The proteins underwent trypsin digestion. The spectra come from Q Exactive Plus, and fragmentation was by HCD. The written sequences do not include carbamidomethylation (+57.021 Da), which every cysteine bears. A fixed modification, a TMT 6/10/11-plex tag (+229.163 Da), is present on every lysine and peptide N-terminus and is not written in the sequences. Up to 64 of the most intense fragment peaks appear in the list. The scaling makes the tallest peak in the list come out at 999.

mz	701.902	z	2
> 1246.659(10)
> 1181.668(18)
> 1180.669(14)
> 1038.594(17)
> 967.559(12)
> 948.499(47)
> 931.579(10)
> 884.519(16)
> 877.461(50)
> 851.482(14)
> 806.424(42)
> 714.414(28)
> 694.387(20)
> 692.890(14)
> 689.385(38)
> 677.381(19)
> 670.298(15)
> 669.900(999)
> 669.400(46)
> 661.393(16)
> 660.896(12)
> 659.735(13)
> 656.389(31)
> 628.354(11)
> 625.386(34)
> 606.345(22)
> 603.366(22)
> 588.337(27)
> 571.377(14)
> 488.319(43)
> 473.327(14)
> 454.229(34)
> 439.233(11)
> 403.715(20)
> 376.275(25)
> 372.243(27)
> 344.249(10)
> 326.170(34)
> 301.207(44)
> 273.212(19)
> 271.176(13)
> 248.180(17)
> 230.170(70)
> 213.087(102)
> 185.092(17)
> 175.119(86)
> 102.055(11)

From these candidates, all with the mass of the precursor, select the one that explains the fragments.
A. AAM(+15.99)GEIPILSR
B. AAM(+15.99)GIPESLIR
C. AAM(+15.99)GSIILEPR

Option B.

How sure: 0.99
Marked peaks:
175.119,y1+ +R
488.319,y4+ +SLI
714.414,y6+ +PE
884.519,y8+ +GI
301.207,b1+ +A
372.243,b2+ +A
689.385,b5+ +M(+15.99)GI
271.176,y2-NH3+
967.559,y9-CH4SO+
1038.594,y10-CH4SO+
625.386,b5-CH4SO+
851.482,b7-CH4SO+
273.212,a1+
344.249,a2+
661.393,a5+
669.900,precursor-CH4SO++
692.890,precursor-H2O++
102.055,Imm-E
230.170,tag ion